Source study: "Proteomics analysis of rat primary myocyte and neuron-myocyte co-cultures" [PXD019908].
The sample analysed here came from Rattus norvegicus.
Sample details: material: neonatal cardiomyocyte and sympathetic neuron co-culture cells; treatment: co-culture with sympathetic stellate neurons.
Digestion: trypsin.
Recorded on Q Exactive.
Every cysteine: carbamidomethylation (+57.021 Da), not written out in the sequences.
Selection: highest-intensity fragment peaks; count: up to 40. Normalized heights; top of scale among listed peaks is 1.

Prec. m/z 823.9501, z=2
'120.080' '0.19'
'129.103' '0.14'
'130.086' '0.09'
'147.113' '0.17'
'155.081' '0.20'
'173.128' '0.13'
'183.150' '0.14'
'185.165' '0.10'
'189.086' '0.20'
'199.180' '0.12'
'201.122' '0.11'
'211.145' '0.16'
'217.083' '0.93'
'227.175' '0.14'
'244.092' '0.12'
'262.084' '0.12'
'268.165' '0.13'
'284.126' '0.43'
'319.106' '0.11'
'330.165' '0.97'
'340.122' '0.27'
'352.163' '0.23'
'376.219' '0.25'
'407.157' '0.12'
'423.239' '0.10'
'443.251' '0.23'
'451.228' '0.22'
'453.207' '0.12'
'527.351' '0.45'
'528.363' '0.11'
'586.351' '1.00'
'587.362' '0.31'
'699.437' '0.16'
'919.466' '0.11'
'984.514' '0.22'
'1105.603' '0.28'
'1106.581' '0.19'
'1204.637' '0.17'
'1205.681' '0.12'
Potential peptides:
  SELLVDQYLPLTQK	0.99
Calculated monoisotopic mass: 1645.8927 Da
Precursor mass error: -4.3 ppm
Matched intensity: 59%
Precursor neutral mass: 1645.886 Da
Order not fixed by the main ion series: S1-E2, D6-Y8, P10-L11, T12-Q13
Fragment annotation: y5+ (586.351) | b3+ (330.165) | b2+ (217.083) | y9+ (1105.603) | y3+ (376.219) | b4+ (443.251) | a2+ (189.086) | y1+ (147.113) | y10+ (1204.637) | y6+ (699.437) | LP internal (211.145) | y1-H2O+ (129.103) | LL internal (227.175) | LP-CO internal (183.150) | DQY internal (407.157) | DQ internal (244.092) | LL-CO internal (199.180) | y7-NH3++ (423.239) | y1-NH3+ (130.086)